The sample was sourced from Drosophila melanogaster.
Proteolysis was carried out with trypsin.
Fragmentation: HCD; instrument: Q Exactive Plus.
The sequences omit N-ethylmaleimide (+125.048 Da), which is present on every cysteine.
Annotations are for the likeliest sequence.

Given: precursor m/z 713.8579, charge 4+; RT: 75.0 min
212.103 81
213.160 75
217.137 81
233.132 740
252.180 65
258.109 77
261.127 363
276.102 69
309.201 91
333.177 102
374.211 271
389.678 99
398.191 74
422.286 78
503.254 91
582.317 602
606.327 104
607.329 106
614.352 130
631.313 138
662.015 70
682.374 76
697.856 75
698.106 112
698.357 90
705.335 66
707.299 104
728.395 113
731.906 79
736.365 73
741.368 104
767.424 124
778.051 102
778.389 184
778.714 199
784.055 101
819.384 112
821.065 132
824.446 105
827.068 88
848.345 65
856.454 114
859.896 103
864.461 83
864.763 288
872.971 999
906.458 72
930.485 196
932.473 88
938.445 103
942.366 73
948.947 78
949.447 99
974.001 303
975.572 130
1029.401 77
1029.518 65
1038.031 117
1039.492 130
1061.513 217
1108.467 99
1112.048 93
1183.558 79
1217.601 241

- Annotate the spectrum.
    333.177 y3
  614.352 y6
  728.395 y7
  856.454 y8
  682.374 y12 2+
  731.906 y13 2+
  767.424 y14 2+
  824.446 y15 2+
  872.971 y16 2+
  582.317 y16 3+
  930.485 y17 2+
  974.001 y18 2+
  1038.031 y19 2+
  741.368 y20 3+
  784.055 y21 3+
  827.068 y22 3+
  864.763 y23 3+
  261.127 b2
  374.211 b3
  503.254 b4
  631.313 b5
  1108.467 b9
  864.461 y16-NH3 2+
  1029.518 y19-NH3 2+
  233.132 a2
  697.856 precursor-CH4SO 4+
  212.103 internal-PN
  258.109 internal-EQ
  276.102 internal-QM(ox)
  698.106 precursor-CH4SO 4+ iso1
  698.357 precursor-CH4SO 4+ iso2

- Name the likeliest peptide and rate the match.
  M(ox)ILEQM(ox)QSDPNAVKEHLQNPAIADK
Confidence: 99%

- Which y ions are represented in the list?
  y3, y6, y7, y8, y12, y13, y14, y15, y16, y17, y18, y19, y20, y21, y22 and y23.